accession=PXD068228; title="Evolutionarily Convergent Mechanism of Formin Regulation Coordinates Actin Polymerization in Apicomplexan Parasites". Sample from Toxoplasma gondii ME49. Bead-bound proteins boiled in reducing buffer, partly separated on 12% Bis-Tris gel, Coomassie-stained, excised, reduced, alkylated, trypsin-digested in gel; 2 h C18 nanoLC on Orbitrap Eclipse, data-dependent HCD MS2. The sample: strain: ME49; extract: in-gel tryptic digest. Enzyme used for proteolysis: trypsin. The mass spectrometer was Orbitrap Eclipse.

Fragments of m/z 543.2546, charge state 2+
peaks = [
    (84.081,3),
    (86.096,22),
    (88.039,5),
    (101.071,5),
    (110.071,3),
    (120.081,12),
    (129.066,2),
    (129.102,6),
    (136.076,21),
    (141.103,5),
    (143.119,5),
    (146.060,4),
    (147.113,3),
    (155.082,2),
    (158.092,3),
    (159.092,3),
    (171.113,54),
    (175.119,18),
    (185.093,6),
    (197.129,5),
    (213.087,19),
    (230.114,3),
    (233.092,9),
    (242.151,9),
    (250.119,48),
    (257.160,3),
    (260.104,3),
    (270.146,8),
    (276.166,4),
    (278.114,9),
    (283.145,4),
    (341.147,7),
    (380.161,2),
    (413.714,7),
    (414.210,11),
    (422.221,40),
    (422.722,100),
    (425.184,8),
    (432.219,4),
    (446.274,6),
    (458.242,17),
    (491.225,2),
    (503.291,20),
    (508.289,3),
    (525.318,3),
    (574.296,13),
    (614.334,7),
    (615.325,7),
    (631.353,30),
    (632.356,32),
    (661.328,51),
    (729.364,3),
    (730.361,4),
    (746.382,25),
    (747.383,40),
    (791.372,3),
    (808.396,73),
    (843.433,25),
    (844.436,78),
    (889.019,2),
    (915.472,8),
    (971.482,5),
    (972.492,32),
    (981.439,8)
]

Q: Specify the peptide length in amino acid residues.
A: 9 residues in total.

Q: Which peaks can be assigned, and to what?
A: 175.119 y1 +R, 432.219 y3 +QE, 574.296 y5 +AA, 661.328 y6 +S, 808.396 y7 +F, 278.114 b2 +NY, 425.184 b3 +F, 158.092 y1-NH3, 414.210 y3-H2O, 791.372 y7-NH3, 260.104 b2-H2O, 250.119 a2, 230.114 int(SAA), 101.071 imm Q, 120.081 imm F, 136.076 imm Y

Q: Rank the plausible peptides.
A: NYFSAAQER, 0.99
Likely co-fragmented peptide: LGAPDQGGLTR (2+), giving 171.113 b2, 242.151 b3, 276.166 y2, 446.274 y4, 503.291 y5, 631.353 y6, 746.382 y7, 843.433 y8